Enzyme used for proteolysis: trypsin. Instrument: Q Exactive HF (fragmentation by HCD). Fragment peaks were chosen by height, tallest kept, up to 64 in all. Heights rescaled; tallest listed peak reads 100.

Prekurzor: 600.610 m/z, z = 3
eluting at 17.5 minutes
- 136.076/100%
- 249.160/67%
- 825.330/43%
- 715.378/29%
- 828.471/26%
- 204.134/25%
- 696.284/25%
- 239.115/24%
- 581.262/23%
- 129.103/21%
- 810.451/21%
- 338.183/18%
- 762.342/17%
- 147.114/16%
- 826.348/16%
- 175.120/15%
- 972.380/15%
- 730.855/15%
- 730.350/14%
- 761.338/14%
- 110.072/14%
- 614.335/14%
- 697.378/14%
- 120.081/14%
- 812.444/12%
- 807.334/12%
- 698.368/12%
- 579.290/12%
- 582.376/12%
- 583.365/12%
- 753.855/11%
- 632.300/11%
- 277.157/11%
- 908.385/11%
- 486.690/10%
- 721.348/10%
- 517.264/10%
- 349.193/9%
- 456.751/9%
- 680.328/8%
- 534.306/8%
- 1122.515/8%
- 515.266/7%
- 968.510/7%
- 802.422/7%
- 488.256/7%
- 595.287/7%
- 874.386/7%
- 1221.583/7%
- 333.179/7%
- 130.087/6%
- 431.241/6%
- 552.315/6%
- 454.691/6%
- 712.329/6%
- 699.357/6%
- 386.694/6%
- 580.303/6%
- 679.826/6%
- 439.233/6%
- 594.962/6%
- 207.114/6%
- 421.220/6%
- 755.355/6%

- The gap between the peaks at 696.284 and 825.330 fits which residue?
  A gap of 129.046 fits glutamate (E), residue mass 129.043.

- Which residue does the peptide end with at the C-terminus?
  It is lysine (K).

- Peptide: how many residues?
  The peptide is 15 residues long.

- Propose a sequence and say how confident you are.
  YITHVTLM[+15.9949]EDTM[+15.9949]EGK
Assignment confidence: 0.99

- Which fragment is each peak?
  110.07	imm. H
129.10	y1-H2O+
130.09	y1-NH3+
136.08	imm. Y
147.11	y1+
204.13	y2+
239.12	internal TH
249.16	a2+
277.16	b2+
333.18	y3+
338.18	internal THV
349.19	b6-H2O++
439.23	internal THVT
454.69	y8-CH4SO++
486.69	y8++
488.26	b8++
515.27	b4+
517.26	y5-CH4SO+
581.26	y5+
614.34	b5+
696.28	y6+
697.38	b6-H2O+
715.38	b6+
730.35	y13-CH4SO++
730.86	y13-CH4SO++ 13C
761.34	y7-CH4SO+
762.34	y13++
807.33	y7-H2O+
810.45	b7-H2O+
825.33	y7+
828.47	b7+
972.38	y8+
1221.58	y11-CH4SO+

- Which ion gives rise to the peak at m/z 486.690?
  The ion at m/z 486.690 is y8++, corresponding to the last 8 residues (MEDTMEGK), charge 2+.

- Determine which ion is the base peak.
  Peak at m/z 136.076, assigned imm. Y: the immonium ion of tyrosine.

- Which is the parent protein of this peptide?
  protein S-acyltransferase (F2P81_010846, A0A6A4T706), residues 154 to 168; it is shared, with other genes numbering 1.